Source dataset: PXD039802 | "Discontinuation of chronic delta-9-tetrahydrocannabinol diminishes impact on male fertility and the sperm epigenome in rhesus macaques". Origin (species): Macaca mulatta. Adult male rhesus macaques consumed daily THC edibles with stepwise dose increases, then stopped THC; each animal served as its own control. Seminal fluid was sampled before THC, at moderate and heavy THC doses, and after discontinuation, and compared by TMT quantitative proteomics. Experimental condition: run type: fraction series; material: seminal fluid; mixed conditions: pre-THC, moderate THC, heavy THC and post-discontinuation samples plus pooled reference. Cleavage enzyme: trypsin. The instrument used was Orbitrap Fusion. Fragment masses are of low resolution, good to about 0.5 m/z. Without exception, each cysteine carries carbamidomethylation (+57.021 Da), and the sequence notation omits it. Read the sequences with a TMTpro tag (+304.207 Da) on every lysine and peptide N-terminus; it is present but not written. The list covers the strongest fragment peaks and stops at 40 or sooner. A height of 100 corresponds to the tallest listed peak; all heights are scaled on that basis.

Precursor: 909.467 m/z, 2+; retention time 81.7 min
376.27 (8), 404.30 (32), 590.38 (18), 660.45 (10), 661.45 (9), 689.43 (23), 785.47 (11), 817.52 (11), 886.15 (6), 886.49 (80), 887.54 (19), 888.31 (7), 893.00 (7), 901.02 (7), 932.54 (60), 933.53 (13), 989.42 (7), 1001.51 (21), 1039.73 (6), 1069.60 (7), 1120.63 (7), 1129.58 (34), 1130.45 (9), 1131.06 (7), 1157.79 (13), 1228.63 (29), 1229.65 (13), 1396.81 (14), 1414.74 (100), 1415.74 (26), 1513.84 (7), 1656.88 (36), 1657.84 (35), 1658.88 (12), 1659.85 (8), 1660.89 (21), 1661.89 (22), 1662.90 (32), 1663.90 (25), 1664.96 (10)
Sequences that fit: {"VWVQDTSYLCSR": "secure"}
Mods: only the fixed ones | Chemical formula: C74[13C]7H125N19[15N]2O24S | Calculated monoisotopic mass: 1816.9103 Da | Explained intensity: 64% | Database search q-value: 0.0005
Fragment matches:
a1 376.27
b1 404.30
b2 590.38
b3 689.43
y6 785.47
b4 817.52
y7 886.49
y7 iso1 887.54
b5 932.54
b5 iso1 933.53
y8 1001.51
b7 1120.63
y9 1129.58
y9 iso1 1130.45
y10 1228.63
y10 iso1 1229.65
b9 1396.81
y11 1414.74
y11 iso1 1415.74